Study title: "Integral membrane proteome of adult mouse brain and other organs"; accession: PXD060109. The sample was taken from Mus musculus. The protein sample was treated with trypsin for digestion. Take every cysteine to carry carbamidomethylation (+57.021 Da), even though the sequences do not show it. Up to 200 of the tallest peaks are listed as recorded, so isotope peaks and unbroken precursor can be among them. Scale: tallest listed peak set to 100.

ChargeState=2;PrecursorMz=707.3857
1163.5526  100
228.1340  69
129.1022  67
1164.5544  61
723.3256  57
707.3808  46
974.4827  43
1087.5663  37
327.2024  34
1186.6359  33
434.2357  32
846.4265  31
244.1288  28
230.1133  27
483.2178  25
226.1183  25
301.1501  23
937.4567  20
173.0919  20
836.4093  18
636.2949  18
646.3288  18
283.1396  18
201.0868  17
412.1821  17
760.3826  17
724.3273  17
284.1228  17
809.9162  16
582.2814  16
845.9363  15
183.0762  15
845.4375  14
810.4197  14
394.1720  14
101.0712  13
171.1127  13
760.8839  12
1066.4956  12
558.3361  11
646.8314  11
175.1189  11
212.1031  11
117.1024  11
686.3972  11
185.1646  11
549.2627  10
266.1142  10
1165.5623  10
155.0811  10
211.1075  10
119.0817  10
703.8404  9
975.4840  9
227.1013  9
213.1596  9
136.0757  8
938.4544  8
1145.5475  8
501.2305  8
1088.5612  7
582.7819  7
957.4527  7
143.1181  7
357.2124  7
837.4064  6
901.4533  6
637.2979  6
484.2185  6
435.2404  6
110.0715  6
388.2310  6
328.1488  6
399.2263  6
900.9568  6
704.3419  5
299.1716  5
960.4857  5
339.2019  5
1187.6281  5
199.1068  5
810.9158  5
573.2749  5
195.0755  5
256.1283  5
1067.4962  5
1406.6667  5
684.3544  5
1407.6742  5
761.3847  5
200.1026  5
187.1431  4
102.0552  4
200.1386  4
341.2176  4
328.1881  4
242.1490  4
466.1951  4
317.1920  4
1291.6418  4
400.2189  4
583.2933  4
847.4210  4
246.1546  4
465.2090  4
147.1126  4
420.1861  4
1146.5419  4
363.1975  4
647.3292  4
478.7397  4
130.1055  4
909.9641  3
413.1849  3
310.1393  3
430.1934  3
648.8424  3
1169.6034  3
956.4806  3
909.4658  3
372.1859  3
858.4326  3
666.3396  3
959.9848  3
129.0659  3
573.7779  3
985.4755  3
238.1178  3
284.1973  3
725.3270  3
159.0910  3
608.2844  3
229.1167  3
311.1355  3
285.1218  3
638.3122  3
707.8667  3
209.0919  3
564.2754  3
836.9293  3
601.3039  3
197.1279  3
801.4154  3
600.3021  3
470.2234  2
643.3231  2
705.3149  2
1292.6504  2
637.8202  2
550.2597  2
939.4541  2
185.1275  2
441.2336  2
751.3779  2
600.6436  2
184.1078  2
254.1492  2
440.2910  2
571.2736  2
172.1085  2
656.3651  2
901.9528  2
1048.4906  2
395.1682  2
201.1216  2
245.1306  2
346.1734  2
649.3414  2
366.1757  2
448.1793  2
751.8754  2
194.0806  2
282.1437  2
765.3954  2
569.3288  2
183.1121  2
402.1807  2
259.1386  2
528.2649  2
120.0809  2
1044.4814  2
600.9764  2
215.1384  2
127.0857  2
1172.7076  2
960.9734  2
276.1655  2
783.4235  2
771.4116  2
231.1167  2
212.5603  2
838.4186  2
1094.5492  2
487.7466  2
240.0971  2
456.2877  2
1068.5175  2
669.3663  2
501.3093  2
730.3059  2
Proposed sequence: VQVIQCQGLAAAR [very strong, 99%]
PTMs: only the fixed ones
Formula: C59H104N20O18S
Theoretical neutral mass: 1412.7558 Da
Precursor mass error: +0.7 ppm
Intensity explained: 24%
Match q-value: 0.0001
Organism: Mus musculus
Order not fixed by the main ion series: V1-Q2
Annotated peaks:
101.0712: imm. Q
175.1189: y1
200.1386: a2
211.1075: b2-NH3
228.1340: b2
242.1490: internal-GLA
246.1546: y2
299.1716: internal-QGL
317.1920: y3
327.2024: b3
341.2176: internal-QVI
388.2310: y4
402.1807: internal-IQC
440.2910: b4
487.7466: y9++
501.3093: y5
558.3361: y6
669.3663: y7-NH3
686.3972: y7
707.3808: precursor++
846.4265: y8
957.4527: y9-NH3
974.4827: y9
975.4840: y9 M+1
1087.5663: y10
1088.5612: y10 M+1
1169.6034: y11-NH3
1186.6359: y11